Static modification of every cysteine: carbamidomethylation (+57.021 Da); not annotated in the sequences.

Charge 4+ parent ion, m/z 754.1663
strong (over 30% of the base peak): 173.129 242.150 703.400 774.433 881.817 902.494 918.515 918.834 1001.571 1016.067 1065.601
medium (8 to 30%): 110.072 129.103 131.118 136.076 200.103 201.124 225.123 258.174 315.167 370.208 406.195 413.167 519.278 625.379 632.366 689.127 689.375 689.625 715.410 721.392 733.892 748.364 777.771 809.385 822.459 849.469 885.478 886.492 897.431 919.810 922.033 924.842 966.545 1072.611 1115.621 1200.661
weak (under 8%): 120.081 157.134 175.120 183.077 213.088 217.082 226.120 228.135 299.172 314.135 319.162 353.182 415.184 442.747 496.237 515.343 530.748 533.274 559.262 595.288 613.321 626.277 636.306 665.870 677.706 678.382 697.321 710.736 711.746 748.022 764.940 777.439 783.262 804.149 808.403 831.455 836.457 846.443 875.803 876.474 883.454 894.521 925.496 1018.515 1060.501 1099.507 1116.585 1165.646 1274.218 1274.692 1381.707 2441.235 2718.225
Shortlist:
1. LQQPSETVVTSAKDVVASSVTGVVDLARR selected as M+1 (confidence 0.90)
Elemental formula: C128H222N38O45
Monoisotopic mass: 3011.6251 Da
Bonds covered: 13 of 28
From protein: Perilipin-5 (PLIN5, Q00G26)
Location: 107-135
Protein's organism: Homo sapiens
Measured neutral mass: 3012.636 Da (M+1 peak)
Fragment matches: [(175.12, "y1"), (225.12, "b2-NH3"), (242.15, "b2"), (258.17, "y4++"), (314.14, "internal PSE"), (315.17, "internal AKD"), (353.18, "b3-NH3"), (370.21, "b3"), (415.18, "internal PSET"), (515.34, "y4"), (613.32, "internal PSETVV"), (665.87, "y13++"), (677.71, "y20+++"), (710.74, "y21+++"), (715.41, "y14++"), (764.94, "y15++"), (777.44, "y23+++"), (777.77, "y23+++ iso1"), (822.46, "y16++"), (849.47, "y25+++"), (881.82, "y26+++"), (883.45, "b8"), (922.03, "y18++"), (1016.07, "y20++"), (1065.60, "y21++"), (1165.65, "y23++")]

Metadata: Organism of origin: Homo sapiens. Fragmentation: HCD.